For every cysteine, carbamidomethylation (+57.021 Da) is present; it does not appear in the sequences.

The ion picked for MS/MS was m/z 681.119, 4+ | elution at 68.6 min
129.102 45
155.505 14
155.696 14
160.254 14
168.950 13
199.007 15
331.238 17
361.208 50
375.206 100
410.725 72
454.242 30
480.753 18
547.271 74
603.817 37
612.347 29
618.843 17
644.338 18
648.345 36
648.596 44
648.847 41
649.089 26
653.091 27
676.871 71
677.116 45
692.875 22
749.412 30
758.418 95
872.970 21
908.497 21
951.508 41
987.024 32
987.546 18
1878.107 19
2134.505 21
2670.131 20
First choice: ALERAAHASADLPEASSKKAEKEAKL
Assignment confidence: 0.90
Formula: C116H197N35O40
Calculated mass: 2720.4457 Da
Matched intensity: 57%
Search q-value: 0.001
Taxon: Homo sapiens
Stretches of unproven order: A1-A6, A10-D11, P13-E23, A24-L26
Ion assignments:
331.24  y(3)
375.21  b(7) 2+
410.73  b(8) 2+
454.24  b(9) 2+
480.75  b(10)-H2O 2+
547.27  b(11) 2+
603.82  b(12) 2+
612.35  b(6)
676.87  prec-NH3 4+
677.12  prec-NH3 4+ isotope
749.41  b(7)
758.42  y(14) 2+
951.51  y(18) 2+
987.02  y(19) 2+

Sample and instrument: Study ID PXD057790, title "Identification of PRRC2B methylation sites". Species sampled: Homo sapiens. The sample: strain: HEK 293T; extract: chymotrypsin digest. The protease used was chymotrypsin. For these measurements the instrument was Q Exactive and fragmentation was done by HCD.